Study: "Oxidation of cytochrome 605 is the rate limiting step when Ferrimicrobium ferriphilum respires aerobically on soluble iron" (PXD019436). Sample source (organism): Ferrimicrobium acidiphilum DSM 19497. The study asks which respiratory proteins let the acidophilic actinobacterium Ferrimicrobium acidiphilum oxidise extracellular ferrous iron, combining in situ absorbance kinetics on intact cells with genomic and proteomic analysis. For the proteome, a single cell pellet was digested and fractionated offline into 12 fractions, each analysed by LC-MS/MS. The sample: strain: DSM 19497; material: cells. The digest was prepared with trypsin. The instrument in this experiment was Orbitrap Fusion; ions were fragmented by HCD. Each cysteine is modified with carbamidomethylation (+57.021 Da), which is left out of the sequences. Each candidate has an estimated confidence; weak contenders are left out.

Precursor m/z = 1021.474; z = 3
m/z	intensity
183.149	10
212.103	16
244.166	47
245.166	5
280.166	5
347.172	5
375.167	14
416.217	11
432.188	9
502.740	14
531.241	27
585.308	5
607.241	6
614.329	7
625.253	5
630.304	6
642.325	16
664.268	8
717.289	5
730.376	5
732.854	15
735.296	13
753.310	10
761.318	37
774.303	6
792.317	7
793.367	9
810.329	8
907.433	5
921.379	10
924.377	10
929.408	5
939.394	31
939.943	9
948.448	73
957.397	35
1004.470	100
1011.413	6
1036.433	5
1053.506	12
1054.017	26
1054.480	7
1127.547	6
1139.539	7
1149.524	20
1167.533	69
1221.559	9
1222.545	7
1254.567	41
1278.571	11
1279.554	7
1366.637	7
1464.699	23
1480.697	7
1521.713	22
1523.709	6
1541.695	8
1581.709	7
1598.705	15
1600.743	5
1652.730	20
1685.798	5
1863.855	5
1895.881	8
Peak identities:
internal-PN 212.103
y2 244.166
internal-PNY 375.167
y4 416.217
internal-PNYG 432.188
y9(2+) 502.740
y5 531.241
internal-PIPNY 585.308
b6-H2O 607.241
b6 625.253
y6 630.304
internal-PIPNYG 642.325
b7-H2O 664.268
y13(2+) 732.854
b8-H2O 735.296
b8 753.310
b9-H2O 792.317
y7 793.367
b9 810.329
b10-H2O 939.394
y17-NH3(2+) 939.943
y17(2+) 948.448
b10 957.397
y9 1004.470
b11-H2O 1036.433
y19(2+) 1053.506
y19(2+) M+1 1054.017
a12 1139.539
b12-H2O 1149.524
b12 1167.533
y11 1254.567
y13 1464.699
y14 1521.713
b15 1541.695
b16-NH3 1581.709
b16 1598.705
b19 1895.881
Best candidate: TASSYDGAGFPIPNYGPISYPNYVN[Deamidated]GDPK (prob. 0.99)
Mods: deamidation on N25 | Formula: C140H196N32O46 | Matched intensity: 77% | Bond coverage: 15 of 28 | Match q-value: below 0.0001 | Protein match: Lipoprotein (FEAC_11300, A0A0D8FY41) | Location: 63-91